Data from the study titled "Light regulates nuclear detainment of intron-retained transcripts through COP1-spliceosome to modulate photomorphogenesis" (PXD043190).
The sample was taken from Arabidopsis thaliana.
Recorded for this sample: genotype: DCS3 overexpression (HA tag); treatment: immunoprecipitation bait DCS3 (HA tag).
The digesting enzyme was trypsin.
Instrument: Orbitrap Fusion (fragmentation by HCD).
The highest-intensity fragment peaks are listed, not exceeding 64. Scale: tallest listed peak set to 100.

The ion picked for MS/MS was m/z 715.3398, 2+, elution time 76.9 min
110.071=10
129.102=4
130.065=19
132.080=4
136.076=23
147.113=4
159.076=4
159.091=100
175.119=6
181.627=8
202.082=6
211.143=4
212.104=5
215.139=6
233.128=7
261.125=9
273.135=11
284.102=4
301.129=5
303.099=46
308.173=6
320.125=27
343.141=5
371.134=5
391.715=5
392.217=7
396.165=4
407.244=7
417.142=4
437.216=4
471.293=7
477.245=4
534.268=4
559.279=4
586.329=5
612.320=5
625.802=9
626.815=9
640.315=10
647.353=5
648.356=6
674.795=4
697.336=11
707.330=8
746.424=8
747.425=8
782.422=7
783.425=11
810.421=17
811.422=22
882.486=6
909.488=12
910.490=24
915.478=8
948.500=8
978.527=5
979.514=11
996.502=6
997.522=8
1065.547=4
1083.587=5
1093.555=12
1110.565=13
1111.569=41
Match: YPIEHGIVSNWD - high
PTMs: none; Monoisotopic mass: 1428.6674 Da; Mass error: -1.6 ppm; Matched intensity: 43%; Bonds covered: 6 of 11; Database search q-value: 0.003
Marked peaks: y2+ at 320.125, b2+ at 261.125, b5+ at 640.315, b6+ at 697.336, b7+ at 810.421, b8+ at 909.488, b10+ at 1110.565, y3-NH3+ at 417.142, b10-NH3+ at 1093.555, a2+ at 233.128, a5+ at 612.320, a7+ at 782.422, internal HGI at 308.173, internal HGIV at 407.244, internal IEHG at 437.216, internal PIEH at 477.245, internal PIEHG at 534.268, internal PIEHGI at 647.353, imm H at 110.071, imm Y at 136.076, imm W at 159.091